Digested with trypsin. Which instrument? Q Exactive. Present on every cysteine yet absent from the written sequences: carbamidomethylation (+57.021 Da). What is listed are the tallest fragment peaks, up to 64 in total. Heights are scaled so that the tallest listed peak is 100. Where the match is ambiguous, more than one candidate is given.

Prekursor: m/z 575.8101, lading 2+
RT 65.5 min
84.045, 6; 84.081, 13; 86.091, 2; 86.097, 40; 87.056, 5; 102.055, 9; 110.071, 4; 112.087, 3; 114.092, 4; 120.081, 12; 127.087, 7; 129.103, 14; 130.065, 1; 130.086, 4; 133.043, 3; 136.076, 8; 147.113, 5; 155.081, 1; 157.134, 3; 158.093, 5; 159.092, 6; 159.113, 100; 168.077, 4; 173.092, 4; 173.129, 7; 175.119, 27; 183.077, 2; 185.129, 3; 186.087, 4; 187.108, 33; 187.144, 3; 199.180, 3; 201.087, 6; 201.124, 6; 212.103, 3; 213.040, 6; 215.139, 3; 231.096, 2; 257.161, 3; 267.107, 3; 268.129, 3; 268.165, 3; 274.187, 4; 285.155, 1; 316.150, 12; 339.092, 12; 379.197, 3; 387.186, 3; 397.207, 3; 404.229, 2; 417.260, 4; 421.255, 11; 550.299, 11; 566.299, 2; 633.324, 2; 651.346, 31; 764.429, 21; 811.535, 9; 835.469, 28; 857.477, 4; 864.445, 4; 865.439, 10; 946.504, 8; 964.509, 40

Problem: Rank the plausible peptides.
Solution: SVEALTEFVR (99%)

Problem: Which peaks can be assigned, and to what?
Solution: 159.113 -> a2 | 86.097 -> immonium L/I | 964.509 -> y8 | 187.108 -> b2 | 651.346 -> y5 | 835.469 -> y7 | 175.119 -> y1 | 764.429 -> y6 | 120.081 -> immonium F | 316.150 -> b3 | 421.255 -> y3 | 550.299 -> y4 | 102.055 -> immonium E | 946.504 -> y8-H2O | 201.087 -> int. EA | 84.045 -> immonium E-H2O | 158.093 -> y1-NH3 | 173.092 -> int. EA-CO | 274.187 -> y2 | 257.161 -> y2-NH3 | 215.139 -> int. LT | 387.186 -> b4 | 185.129 -> int. AL | 187.144 -> int. LT-CO | 112.087 -> immonium R-NH3 | 157.134 -> int. AL-CO | 404.229 -> y3-NH3 | 183.077 -> int. EA-H2O | 231.096 -> int. TE

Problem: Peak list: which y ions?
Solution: y1, y2, y3, y4, y5, y6, y7 and y8.

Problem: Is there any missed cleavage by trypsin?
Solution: No, none.

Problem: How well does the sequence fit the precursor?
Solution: Calculation gives m/z 575.8088, hence an error of +2.3 ppm.

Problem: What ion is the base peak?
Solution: The identity of the m/z 159.113 peak is a2: the first 2 residues (SV), charge 1+, minus CO.